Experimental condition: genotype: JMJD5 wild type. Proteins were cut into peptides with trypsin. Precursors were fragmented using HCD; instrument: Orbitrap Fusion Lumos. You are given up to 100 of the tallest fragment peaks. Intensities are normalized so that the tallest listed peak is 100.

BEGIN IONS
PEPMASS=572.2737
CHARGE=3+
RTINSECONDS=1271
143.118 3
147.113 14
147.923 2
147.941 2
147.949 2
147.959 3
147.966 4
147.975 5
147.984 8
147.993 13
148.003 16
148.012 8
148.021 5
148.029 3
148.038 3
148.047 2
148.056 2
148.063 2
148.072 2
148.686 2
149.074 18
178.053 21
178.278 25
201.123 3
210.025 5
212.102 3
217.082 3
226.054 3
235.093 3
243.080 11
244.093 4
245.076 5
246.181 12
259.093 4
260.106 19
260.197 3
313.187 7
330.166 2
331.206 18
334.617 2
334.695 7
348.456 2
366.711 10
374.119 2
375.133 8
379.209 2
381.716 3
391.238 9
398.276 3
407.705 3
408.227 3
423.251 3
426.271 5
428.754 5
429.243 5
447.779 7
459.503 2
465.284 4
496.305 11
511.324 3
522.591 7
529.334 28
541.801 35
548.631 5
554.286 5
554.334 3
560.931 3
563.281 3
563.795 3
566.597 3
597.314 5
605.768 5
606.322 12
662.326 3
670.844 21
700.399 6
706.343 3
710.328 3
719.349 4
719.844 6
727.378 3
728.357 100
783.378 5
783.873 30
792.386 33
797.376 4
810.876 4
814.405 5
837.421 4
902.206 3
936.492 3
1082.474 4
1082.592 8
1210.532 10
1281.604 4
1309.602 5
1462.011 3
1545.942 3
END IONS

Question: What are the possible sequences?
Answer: MQDEEPERPTGAQVK, probability 0.99

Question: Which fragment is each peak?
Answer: 147.113 (y1), 217.082 (int DE-CO), 243.080 (b2-NH3), 244.093 (int QD), 245.076 (int DE), 246.181 (y2), 259.093 (int EE), 260.106 (b2), 374.119 (int DEE), 375.133 (b3), 428.754 (y8 2+), 541.801 (y10 2+), 566.597 (parent-NH3 3+), 597.314 (y11-H2O 2+), 606.322 (y11 2+), 662.326 (y12-NH3 2+), 670.844 (y12 2+), 700.399 (y7), 719.349 (y13-H2O 2+), 719.844 (y13-NH3 2+), 728.357 (y13 2+), 783.378 (y14-H2O 2+), 783.873 (y14-NH3 2+), 792.386 (y14 2+), 1082.592 (y10)

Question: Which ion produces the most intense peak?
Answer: For m/z 728.357, the assignment is y13 2+: the last 13 residues (DEEPERPTGAQVK), charge 2+.

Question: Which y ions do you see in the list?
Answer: y1, y2, y7, y8, y10, y11, y12, y13 and y14.